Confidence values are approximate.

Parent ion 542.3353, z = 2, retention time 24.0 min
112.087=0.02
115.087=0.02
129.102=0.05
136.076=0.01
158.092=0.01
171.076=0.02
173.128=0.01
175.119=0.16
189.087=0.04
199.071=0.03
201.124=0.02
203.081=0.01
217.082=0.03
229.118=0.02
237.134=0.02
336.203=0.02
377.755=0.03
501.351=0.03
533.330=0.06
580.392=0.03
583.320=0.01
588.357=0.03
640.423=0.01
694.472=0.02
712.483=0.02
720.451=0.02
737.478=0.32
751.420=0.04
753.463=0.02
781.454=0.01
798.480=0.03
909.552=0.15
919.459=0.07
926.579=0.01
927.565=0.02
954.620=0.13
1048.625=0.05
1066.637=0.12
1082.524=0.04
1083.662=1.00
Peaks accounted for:
ion	m/z
y1	175.119
y4	501.351
y6^2	377.755
y8	954.620
b2	217.082
b5	583.320
b7	781.454
b8	909.552
y1-NH3	158.092
y5-NH3	640.423
y6-NH3	737.478
b2-H2O	199.071
a2	189.087
a7	753.463
p-H2O^2	533.330
p	1083.662
int(PRVVK)	580.392
R-NH3 immonium	112.087
Putative peptide: ESLPRVVKR (99%)
Modified residues: none
Precursor mass error: +0.0 ppm
Intensity explained: 76%
Bonds covered: 6 of 8
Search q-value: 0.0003
Protein: Nucleosome assembly protein 1-like 1 (NAP1L1, P55209)
Residues: 68-76
Organism: Homo sapiens
Order not fixed by the main ion series: P4-R5

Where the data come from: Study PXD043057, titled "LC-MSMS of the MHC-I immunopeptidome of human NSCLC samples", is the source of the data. Sample origin: Homo sapiens. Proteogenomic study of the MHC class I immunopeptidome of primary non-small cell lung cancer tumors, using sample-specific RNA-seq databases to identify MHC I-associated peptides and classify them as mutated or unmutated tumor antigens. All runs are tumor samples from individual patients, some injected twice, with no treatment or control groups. Conditions of this sample: material: lung tumor tissue; clinical group: non-small cell lung carcinoma; extract: MHC class I immunoprecipitation (W6/32), eluted peptides. Digestion: none; peptides measured without protease treatment. Mass spectrometer used: orbitrap.